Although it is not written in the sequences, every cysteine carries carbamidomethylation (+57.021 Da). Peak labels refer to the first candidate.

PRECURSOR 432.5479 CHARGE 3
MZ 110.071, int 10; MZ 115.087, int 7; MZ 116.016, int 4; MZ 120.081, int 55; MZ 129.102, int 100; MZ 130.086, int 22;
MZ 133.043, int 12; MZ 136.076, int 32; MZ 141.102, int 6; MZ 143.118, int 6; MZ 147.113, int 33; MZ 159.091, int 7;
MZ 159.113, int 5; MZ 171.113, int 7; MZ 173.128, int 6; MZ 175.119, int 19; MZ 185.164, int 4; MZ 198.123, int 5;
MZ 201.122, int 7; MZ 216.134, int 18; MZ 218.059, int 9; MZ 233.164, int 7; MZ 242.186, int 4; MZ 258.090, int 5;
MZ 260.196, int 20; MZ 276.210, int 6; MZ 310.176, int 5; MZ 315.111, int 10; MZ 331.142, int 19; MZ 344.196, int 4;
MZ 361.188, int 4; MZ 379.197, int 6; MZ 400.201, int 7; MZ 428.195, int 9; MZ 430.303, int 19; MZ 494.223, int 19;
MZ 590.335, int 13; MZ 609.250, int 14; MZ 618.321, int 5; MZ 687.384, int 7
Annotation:
- 147.113: y1
- 260.196: y2
- 430.303: y4
- 590.335: y5
- 687.384: y6
- 344.196: y6^2+
- 216.134: b2
- 379.197: b3
- 494.223: b4
- 609.250: b5
- 129.102: y1-H2O
- 130.086: y1-NH3
- 242.186: y2-H2O
- 198.123: b2-H2O
- 361.188: b3-H2O
- 315.111: internal-PCG
- 331.142: internal-CGL
- 428.195: internal-PCGL
- 133.043: immonium C(cam)
- 136.076: immonium Y
Peptide matches: {"SKYDDPCGLLK": "99%"}
Molecular formula: C56H90N14O19S
Explained intensity: 67%
Backbone bonds with an ion: 8 of 10
Measured neutral mass: 1294.622 Da
Stretches of unproven order: S1-K2, G8-L9

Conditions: Conditions of this sample: run type: standard. Fragmentation mode: HCD. These are synthetic peptides, not a digest.